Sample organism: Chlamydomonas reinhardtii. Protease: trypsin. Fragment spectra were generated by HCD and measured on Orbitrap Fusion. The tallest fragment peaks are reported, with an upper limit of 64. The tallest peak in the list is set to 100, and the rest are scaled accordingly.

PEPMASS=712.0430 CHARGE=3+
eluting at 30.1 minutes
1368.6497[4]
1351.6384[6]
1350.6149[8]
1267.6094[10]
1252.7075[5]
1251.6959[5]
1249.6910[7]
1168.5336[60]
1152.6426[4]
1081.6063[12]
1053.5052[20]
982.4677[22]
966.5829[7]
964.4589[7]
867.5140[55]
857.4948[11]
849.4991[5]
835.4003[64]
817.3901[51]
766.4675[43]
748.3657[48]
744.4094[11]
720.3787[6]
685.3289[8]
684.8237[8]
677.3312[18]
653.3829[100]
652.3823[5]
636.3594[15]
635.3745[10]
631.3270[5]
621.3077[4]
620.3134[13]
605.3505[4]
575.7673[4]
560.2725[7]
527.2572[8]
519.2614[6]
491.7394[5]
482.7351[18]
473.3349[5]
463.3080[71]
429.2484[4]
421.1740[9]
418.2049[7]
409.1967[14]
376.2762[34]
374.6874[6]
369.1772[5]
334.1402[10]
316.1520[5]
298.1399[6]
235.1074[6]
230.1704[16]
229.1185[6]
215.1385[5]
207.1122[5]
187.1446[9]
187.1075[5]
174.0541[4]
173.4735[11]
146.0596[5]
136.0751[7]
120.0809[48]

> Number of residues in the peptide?
Residues: 16.

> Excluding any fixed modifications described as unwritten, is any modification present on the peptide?
Yes, the peptide bears a TMT 6/10/11-plex tag on the N-terminus, oxidation to kynurenine on W14 and a TMT 6/10/11-plex tag on K16.

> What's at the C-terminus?
K = lysine.

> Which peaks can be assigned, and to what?
376.2762: y1, 463.3080: y2, 653.3829: y3, 766.4675: y4, 867.5140: y5, 966.5829: y6, 1081.6063: y7, 1152.6426: y8, 519.2614: b3, 620.3134: b4, 677.3312: b5, 748.3657: b6, 835.4003: b7, 982.4677: b8, 1053.5052: b9, 1168.5336: b10, 1267.6094: b11, 1368.6497: b12, 635.3745: y3-18, 636.3594: y3-17, 849.4991: y5-18, 817.3901: b7-18, 964.4589: b8-18, 187.1446: int. TL-28, 207.1122: int. SF-28, 215.1385: int. TL, 235.1074: int. SF, 298.1399: int. DVT-18, 316.1520: int. DVT, 334.1402: int. FAD, 421.1740: int. SFAD, 120.0809: imm(F), 230.1704: whole tag

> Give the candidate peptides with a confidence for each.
{"(+229.16)-DSSTGASFADVTLW(+3.99)SK(+229.16)": "good, 90%"}